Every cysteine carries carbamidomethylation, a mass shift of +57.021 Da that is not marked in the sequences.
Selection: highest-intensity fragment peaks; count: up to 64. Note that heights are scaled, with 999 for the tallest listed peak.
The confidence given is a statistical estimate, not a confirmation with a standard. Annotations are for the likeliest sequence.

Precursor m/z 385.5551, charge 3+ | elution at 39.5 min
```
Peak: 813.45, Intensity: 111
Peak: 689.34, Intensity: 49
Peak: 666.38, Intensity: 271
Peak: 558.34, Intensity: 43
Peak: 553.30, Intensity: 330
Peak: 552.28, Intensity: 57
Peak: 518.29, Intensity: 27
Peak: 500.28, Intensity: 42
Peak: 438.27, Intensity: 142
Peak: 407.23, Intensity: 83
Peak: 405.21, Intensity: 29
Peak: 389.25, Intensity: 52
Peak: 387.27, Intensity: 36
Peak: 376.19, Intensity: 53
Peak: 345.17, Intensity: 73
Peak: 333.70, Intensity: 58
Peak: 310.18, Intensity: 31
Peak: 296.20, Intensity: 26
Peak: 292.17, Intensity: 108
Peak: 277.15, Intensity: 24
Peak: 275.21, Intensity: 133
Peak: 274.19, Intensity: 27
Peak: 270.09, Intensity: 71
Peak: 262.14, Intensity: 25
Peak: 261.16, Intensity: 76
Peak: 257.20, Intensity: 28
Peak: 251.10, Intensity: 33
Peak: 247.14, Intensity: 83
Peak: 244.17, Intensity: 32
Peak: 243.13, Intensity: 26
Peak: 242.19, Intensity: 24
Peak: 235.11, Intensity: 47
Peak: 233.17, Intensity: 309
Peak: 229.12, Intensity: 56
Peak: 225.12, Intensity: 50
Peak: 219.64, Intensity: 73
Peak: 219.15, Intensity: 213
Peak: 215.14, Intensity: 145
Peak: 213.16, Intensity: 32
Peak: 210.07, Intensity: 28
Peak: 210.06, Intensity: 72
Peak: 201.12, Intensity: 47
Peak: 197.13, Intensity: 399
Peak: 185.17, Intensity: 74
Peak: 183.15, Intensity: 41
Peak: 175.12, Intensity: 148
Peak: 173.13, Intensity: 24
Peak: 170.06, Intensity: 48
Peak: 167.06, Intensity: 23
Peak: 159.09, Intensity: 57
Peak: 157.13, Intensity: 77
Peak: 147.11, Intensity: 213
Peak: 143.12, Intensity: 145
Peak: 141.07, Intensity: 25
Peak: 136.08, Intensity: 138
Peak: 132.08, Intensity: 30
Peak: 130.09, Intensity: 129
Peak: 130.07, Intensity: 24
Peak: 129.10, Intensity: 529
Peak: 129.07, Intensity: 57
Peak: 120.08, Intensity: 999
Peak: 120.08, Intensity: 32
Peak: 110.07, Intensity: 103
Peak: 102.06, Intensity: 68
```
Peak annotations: a1 (102.06) | imm F (120.08) | y1-H2O (129.10) | y1-NH3 (130.09) | imm Y (136.08) | y1 (147.11) | int. LV-CO (185.17) | int. ID-CO (201.12) | int. LV (213.16) | a2 (215.14) | int. VF-CO (219.15) | y3(2+) (219.64) | b2-H2O (225.12) | int. ID (229.12) | int. FI-CO (233.17) | b2 (243.13) | int. VF (247.14) | y2-H2O (257.20) | int. FI (261.16) | y2 (275.21) | y4(2+) (277.15) | int. YK (292.17) | y5(2+) (333.70) | int. FID (376.19) | y6(2+) (407.23) | y3 (438.27) | y4 (553.30) | y5 (666.38) | y6 (813.45)
Suggested sequence: ELVFIDYKK 99%
Formula: C56H87N11O15; Calculated mass: 1153.6383 Da; Precursor mass error: +4.5 ppm; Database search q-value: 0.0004; Protein match: tRNA wybutosine-synthesizing protein 5-like (LOC116302340, A0A6P8IL35); Location: 198-206

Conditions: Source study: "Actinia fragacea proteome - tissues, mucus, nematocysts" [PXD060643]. Material from Actinia fragacea was analysed. Experimental condition: extract: SDT buffer protein extract, trypsin digest. Enzymatic digestion was performed using trypsin. The spectra come from Q Exactive HF, and fragmentation was by HCD.